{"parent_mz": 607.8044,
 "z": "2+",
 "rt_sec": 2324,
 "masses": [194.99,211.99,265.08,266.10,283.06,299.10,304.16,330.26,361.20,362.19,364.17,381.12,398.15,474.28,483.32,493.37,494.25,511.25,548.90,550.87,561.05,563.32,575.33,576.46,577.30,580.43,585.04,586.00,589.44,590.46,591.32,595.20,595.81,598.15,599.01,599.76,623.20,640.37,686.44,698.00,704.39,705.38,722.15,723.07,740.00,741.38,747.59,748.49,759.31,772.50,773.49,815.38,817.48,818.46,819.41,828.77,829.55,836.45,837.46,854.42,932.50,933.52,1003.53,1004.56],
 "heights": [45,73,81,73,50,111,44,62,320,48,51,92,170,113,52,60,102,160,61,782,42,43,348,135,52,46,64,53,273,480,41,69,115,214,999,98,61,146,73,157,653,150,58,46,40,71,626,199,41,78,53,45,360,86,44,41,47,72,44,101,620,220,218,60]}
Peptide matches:
  NPADIETLGER (confident, 99%)
Molecular formula: C50H83N15O20 | Calculated mass: 1213.5939 Da | Cleavages seen: 9 of 10
Labelled peaks: b2-NH3 (194.99), b2 (211.99), b3-H2O (265.08), b3 (283.06), y2 (304.16), y3 (361.20), y3 isotope (362.19), b4-NH3 (381.12), b4 (398.15), y4 (474.28), a5 (483.32), b5-NH3 (494.25), b5 (511.25), y10++ (550.87), y5 (575.33), y5 isotope (576.46), precursor-H2O++ (599.01), b6-NH3 (623.20), b6 (640.37), y6-H2O (686.44), y6 (704.39), y6 isotope (705.38), b7 (741.38), y7 (817.48), y7 isotope (818.46), b8-H2O (836.45), b8 (854.42), y8 (932.50), y8 isotope (933.52), y9 (1003.53), y9 isotope (1004.56)

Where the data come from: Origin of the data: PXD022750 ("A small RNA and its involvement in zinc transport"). The sample material stems from Haloferax volcanii. Conditions of this sample: strain: H66; genotype: wild type; material: cells; extract: cytosolic fraction; medium: Hv-Ca medium with uracil; time: exponential phase (OD650 0.6-0.74). The peptides result from digestion with trypsin. MS instrument: LTQ Orbitrap Velos | fragmentation: CID. Fragment tolerance: 0.5 m/z.